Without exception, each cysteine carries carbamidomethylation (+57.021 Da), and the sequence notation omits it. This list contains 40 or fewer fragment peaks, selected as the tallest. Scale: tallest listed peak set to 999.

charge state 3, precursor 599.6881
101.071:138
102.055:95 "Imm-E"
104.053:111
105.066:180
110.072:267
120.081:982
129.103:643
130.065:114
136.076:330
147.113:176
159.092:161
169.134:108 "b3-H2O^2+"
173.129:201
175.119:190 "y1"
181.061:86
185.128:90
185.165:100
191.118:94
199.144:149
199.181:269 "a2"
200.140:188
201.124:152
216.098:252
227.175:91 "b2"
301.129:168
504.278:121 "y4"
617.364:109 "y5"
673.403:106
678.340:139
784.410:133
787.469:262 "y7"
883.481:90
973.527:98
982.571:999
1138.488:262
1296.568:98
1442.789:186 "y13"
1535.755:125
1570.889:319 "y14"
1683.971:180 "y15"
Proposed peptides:
1. LLKDDTKPVGLLLSER | 90%
Precursor mass error: +1.0 ppm; Explained intensity: 23%; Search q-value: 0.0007; Protein match: Protein BCCIP homolog (BCCIP, E1BUA8); Protein positions: 158-173; Organism: Gallus gallus; Neutral mass: 1796.042 Da; Stretches of unproven order: D4-V9, G10-L11, L13-E15

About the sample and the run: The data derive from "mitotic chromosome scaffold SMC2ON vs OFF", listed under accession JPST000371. The sample under study is from Gallus gallus. Sample conditions: material: mitotic chromosome scaffold; silac mix: SMC2 on versus SMC2 off. Digested with trypsin. For these measurements the instrument was LTQ Orbitrap Velos.